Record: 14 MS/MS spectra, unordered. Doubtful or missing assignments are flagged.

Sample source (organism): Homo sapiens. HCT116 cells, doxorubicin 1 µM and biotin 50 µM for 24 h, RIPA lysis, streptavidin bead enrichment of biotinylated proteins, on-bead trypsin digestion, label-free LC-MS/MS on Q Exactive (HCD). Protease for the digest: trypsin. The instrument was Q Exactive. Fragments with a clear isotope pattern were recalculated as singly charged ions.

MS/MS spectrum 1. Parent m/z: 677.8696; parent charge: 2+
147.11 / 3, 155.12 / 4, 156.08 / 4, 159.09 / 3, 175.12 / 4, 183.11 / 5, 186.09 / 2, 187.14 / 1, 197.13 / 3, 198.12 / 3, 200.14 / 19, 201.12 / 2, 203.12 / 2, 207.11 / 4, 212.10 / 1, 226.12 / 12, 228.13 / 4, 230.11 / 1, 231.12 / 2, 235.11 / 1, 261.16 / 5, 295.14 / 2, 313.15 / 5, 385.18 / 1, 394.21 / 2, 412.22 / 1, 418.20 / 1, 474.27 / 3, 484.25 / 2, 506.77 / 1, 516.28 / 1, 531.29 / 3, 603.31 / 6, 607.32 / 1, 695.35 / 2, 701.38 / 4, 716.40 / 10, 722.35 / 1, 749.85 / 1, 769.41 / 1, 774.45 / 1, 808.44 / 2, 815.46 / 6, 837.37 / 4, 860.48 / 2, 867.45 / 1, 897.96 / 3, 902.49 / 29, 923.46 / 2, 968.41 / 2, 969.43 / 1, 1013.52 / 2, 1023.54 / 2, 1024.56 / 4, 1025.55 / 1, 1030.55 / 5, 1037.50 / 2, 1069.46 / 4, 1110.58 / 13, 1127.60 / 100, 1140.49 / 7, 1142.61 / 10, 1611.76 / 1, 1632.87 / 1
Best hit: NLPQSVIENVGGK, 0.99
Protein match: Poly(A) polymerase alpha (PAPOLA, P51003); Protein positions: 84-96
Fragment ions:
147.11  y1
198.12  int PQ-CO
200.14  a2
226.12  int PQ
228.13  b2
261.16  y3
295.14  int PQS-H2O
313.15  int PQS
412.22  int PQSV
474.27  y5
506.77  y10-H2O 2+
603.31  y6
716.40  y7
815.46  y8
902.49  y9
1013.52  y10-NH3
1030.55  y10
1110.58  y11-NH3
1127.60  y11

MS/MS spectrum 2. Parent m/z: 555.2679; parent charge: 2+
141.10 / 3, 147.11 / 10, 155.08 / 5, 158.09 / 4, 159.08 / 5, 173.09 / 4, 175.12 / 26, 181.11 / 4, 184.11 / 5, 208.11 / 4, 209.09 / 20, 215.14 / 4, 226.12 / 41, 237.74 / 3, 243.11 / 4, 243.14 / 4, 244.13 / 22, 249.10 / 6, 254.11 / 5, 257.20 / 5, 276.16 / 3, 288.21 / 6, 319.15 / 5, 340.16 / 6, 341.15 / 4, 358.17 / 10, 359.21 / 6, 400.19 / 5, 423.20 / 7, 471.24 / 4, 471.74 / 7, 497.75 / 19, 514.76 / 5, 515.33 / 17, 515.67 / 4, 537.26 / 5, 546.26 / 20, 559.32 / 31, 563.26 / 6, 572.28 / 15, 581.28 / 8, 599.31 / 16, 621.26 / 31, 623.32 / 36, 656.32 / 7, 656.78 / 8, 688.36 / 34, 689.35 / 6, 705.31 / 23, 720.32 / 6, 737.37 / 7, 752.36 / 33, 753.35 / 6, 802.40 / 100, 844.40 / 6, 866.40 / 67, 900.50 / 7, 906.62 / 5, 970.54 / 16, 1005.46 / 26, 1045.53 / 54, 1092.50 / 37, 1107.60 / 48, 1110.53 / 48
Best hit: DKNESLTM(+15.99)R, 0.99
Protein match: Nuclear mitotic apparatus protein 1 (NUMA1, Q14980); Protein positions: 283-291
Fragment ions:
158.09  y1-NH3
175.12  y1
226.12  b2-H2O
244.13  b2
340.16  b3-H2O
341.15  b3-NH3
358.17  b3
423.20  y3
497.75  y8 2+
546.26  parent-H2O 2+
559.32  y5-CH4SO
623.32  y5
688.36  y6-CH4SO
752.36  y6
802.40  y7-CH4SO
866.40  y7

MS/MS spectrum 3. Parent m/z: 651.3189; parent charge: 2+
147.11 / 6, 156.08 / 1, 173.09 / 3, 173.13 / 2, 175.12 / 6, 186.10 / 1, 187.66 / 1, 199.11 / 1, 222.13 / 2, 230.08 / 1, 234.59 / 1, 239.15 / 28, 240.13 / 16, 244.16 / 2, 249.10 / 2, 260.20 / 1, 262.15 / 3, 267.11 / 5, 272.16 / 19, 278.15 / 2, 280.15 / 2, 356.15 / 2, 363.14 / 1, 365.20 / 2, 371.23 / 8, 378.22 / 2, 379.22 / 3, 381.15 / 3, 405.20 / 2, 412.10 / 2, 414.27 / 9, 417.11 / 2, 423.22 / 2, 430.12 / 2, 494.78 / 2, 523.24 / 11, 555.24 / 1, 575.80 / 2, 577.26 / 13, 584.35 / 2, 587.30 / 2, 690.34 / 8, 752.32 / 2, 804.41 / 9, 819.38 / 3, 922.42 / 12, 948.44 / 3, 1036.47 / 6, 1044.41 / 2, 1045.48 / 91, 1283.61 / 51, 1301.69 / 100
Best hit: QKPEEIGEESR, 0.99
Protein match: Golgin subfamily B member 1 (GOLGB1, Q14789); Protein positions: 1466-1476
Fragment ions:
175.12  y1
239.15  b2-H2O
240.13  b2-NH3
262.15  y2
356.15  int PEE
523.24  y9 2+
577.26  y5
690.34  y6
819.38  y7
1045.48  y9

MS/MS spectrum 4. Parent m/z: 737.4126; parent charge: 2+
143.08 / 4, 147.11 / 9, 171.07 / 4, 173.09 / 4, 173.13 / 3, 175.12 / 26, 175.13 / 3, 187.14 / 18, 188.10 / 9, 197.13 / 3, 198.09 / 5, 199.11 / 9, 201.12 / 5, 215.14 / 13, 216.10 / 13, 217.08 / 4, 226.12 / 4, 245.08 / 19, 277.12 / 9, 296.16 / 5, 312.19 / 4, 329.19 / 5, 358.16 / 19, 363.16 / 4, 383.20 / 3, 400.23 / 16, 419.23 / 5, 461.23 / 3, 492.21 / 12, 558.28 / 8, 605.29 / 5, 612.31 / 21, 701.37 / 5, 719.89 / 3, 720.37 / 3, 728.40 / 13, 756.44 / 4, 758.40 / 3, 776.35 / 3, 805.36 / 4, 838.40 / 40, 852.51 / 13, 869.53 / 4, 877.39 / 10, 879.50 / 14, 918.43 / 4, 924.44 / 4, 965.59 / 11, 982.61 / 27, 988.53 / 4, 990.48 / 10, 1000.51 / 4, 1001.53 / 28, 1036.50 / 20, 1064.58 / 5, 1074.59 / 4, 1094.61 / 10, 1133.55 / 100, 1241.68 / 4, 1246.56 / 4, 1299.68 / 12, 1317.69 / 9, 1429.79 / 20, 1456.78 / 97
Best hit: NTFELITVRPQR, 0.99
Protein match: Anillin (ANLN, Q9NQW6); Protein positions: 1054-1065
Fragment ions:
175.12  y1
188.10  a2
198.09  b2-H2O
216.10  b2
363.16  b3
383.20  y3-NH3
400.23  y3
492.21  b4
605.29  b5
728.40  parent-H2O 2+
756.44  y6
852.51  y7-NH3
869.53  y7
965.59  y8-NH3
982.61  y8
1074.59  b9
1241.68  y10-NH3

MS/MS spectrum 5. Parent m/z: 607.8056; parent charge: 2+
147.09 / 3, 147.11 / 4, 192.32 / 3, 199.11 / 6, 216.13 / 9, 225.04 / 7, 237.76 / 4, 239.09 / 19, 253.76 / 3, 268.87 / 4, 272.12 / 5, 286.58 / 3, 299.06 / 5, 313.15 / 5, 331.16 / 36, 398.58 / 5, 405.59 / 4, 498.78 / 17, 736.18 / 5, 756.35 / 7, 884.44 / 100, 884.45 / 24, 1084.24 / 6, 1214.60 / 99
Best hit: SKDPPREEEK, 0.90
Protein match: Splicing factor, suppressor of white-apricot homolog (SFSWAP, Q12872); Protein positions: 745-754
Fragment ions:
147.11  y1
199.11  b2-NH3
216.13  b2
313.15  b3-H2O
331.16  b3
884.45  y7
1214.60  parent

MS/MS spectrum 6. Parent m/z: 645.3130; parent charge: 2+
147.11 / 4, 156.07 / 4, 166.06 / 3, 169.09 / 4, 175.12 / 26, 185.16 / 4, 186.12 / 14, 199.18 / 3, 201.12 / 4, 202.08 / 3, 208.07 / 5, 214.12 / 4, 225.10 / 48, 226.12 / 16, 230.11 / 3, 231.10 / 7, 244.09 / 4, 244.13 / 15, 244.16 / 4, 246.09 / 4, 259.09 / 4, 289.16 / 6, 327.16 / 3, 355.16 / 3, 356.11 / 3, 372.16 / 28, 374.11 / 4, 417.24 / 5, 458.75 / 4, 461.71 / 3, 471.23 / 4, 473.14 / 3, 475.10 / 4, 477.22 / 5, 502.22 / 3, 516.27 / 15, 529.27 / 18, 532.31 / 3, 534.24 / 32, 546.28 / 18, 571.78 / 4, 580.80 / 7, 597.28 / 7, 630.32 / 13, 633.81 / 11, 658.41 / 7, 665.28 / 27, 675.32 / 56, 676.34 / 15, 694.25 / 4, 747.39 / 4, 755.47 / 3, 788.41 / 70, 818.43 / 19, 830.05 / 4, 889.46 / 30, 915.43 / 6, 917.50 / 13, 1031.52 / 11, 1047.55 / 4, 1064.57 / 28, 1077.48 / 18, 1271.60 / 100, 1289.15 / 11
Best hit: EEDKIEEIER, 0.99
Protein match: Chromodomain-helicase-DNA-binding protein 3 (CHD3, Q12873); Protein positions: 1295-1304
Fragment ions:
175.12  y1
231.10  a2
259.09  b2
356.11  b3-H2O
374.11  b3
417.24  y3
458.75  y7 2+
502.22  b4
516.27  y8 2+
546.28  y4
571.78  y9-H2O 2+
580.80  y9 2+
597.28  b5-H2O
675.32  y5
788.41  y6
1031.52  y8

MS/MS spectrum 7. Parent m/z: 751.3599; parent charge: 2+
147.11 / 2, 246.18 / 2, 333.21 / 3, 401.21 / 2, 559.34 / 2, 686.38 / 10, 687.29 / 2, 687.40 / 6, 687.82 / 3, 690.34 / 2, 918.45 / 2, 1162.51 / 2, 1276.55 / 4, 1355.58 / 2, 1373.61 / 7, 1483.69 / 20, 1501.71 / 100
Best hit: KPNEDEVNQDSVK, 0.90
Protein match: Uncharacterized protein KIAA1143 (KIAA1143, Q96AT1); Protein positions: 120-132
Fragment ions:
147.11  y1
246.18  y2
333.21  y3
690.34  y6
918.45  y8
1162.51  y10
1276.55  y11
1355.58  b12
1373.61  y12
1501.71  parent

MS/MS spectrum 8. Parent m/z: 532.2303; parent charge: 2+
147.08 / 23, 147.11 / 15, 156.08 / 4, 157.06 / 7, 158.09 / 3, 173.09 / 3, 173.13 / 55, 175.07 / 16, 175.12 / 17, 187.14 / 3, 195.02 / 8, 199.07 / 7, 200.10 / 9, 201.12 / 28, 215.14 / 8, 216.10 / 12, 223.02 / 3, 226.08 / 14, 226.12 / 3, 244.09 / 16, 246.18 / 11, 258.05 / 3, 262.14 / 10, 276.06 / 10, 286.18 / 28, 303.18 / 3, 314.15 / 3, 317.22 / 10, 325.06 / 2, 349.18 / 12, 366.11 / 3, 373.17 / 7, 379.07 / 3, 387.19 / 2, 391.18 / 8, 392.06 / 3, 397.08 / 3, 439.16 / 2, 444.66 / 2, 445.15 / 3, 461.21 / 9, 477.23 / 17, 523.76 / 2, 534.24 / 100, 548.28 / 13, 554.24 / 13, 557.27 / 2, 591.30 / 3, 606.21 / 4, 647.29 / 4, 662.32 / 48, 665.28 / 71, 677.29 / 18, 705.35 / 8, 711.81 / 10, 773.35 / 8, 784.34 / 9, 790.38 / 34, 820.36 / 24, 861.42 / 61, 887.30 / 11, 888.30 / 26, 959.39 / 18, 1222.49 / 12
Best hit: NEDNSLEDK, 0.90
Protein match: MAX gene-associated protein (MGA, Q8IWI9); Protein positions: 2690-2698
Fragment ions:
147.11  y1
216.10  a2
226.08  b2-H2O
244.09  b2
262.14  y2
373.17  y3-H2O
391.18  y3
591.30  y5
820.36  y7

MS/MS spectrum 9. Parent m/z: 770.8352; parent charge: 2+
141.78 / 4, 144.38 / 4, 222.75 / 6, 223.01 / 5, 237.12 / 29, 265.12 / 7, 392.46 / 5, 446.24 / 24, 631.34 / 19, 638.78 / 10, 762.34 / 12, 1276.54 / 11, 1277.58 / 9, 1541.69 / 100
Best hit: TYSSSGSSGGSHPSSR, 0.60; another sequence or form, 0.40
Fragment ions:
237.12  a2
265.12  b2
446.24  y4
638.78  y14 2+
1276.54  y14

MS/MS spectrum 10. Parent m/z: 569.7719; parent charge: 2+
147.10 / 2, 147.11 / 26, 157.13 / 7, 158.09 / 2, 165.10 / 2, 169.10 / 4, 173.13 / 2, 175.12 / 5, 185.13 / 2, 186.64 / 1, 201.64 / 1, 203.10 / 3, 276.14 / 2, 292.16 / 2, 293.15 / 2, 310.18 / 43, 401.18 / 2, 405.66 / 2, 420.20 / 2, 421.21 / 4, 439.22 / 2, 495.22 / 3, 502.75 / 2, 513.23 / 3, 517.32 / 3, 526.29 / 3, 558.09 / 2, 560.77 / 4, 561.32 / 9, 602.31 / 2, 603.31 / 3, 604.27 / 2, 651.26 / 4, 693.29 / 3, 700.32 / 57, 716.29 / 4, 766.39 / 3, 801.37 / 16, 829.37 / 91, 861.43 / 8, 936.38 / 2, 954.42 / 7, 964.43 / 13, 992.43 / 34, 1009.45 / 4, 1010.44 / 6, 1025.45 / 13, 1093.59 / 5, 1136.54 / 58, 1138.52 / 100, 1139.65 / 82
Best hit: IADREDEYK, 0.99
Protein match: Splicing factor 3B subunit 1 (SF3B1, O75533); Protein positions: 112-120
Fragment ions:
147.11  y1
157.13  a2
185.13  b2
292.16  y2-H2O
293.15  b5 2+
310.18  y2
420.20  y6 2+
421.21  y3-H2O
439.22  y3
513.23  y8 2+
560.77  parent-H2O 2+
700.32  b6
801.37  a7
829.37  b7
954.42  y7
964.43  a8
992.43  b8
1025.45  y8

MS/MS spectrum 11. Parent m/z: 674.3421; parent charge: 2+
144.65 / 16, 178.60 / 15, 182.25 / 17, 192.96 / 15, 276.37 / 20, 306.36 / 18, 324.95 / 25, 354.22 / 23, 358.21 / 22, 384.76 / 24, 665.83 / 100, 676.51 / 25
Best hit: QQNQHPEKPGGK, 0.60; another sequence or form, 0.40
Fragment ions:
358.21  y4
665.83  parent-NH3 2+

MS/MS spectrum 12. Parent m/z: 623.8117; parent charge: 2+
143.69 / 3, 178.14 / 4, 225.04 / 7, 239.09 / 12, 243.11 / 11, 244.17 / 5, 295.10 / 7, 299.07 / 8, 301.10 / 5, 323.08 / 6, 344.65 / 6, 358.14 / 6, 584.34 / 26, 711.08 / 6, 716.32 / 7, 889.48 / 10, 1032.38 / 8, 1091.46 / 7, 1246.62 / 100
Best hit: NQDPAHPDKPK, 0.90
Protein match: Nonsense-mediated mRNA decay factor SMG8 (SMG8, Q8ND04); Protein positions: 282-292
Fragment ions:
243.11  b2
244.17  y2
358.14  b3
584.34  y5
889.48  y8
1246.62  parent

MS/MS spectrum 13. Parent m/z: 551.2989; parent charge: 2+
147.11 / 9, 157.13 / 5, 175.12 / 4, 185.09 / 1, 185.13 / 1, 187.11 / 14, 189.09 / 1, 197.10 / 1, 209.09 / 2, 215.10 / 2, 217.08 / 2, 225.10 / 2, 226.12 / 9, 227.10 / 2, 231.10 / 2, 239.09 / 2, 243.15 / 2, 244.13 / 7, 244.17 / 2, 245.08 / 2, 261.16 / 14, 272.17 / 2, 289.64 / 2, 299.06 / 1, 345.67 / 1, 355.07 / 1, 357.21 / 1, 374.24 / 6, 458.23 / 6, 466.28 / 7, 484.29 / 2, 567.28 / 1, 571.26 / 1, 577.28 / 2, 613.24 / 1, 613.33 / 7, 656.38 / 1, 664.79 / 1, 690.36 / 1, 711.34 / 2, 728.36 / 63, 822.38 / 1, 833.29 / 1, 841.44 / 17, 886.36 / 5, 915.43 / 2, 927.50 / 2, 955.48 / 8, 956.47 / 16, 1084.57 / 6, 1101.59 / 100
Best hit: REVVEDINK, 0.99
Protein match: BAG family molecular chaperone regulator 5 (BAG5, Q9UL15); Protein positions: 243-251
Fragment ions:
147.11  y1
217.08  int ED-CO
243.15  y2-H2O
244.13  y2-NH3
245.08  int ED
261.16  y2
357.21  y3-NH3
374.24  y3
466.28  b4-H2O
484.29  b4
613.33  b5
711.34  b6-NH3
728.36  b6
841.44  b7
955.48  b8
1101.59  parent

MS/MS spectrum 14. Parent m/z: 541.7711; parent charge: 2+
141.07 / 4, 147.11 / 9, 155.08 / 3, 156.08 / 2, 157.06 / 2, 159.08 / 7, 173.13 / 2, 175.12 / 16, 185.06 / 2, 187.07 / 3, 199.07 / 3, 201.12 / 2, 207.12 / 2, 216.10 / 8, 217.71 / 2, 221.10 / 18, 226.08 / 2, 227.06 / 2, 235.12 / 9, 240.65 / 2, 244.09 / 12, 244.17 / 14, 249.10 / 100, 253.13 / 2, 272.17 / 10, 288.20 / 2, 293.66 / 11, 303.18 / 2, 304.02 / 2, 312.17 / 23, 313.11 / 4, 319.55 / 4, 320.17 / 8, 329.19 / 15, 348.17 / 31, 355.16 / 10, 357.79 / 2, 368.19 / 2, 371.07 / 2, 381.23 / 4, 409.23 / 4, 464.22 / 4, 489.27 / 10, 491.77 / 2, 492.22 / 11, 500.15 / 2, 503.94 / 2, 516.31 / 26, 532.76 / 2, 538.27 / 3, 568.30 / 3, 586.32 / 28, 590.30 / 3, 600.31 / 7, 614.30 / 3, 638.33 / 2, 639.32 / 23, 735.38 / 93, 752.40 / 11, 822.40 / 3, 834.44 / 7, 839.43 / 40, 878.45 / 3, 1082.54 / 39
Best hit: (-17.03)-QHVPEQHPK, 0.98
Protein match: Protein unc-45 homolog A (UNC45A, Q9H3U1); Protein positions: 618-626
Fragment ions:
147.11  y1
207.12  int HP-CO
221.10  a2
235.12  int HP
244.17  y2
249.10  b2
320.17  a3
348.17  b3
355.16  int PEQ
368.19  y6 2+
381.23  y3
492.22  int PEQH
532.76  parent-H2O 2+
638.33  y5
735.38  y6
834.44  y7
1082.54  parent